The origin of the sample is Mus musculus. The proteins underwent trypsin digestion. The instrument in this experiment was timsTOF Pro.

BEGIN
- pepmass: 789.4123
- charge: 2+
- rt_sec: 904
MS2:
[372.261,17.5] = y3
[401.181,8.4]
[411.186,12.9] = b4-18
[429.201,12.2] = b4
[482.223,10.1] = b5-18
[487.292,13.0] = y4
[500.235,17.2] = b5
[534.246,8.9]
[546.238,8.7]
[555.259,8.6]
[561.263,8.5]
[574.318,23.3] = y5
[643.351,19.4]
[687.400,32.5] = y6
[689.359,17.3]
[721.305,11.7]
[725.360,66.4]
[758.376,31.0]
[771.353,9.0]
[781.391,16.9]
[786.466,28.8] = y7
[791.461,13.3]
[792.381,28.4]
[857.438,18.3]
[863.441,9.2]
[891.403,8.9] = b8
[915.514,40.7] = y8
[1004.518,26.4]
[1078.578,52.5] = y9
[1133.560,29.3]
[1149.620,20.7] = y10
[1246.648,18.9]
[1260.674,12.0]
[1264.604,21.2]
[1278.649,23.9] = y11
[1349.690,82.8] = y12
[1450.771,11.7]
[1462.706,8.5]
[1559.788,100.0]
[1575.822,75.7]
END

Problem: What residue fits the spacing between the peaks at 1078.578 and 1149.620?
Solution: Between the peaks lies a gap of 71.042, matching alanine (A), for which the residue mass is 71.037.

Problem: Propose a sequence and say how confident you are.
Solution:
- EVAEAYEVLSDPKK - 99%

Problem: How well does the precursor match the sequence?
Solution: The calculated value is m/z 789.4065, and the resulting error is +7.3 ppm.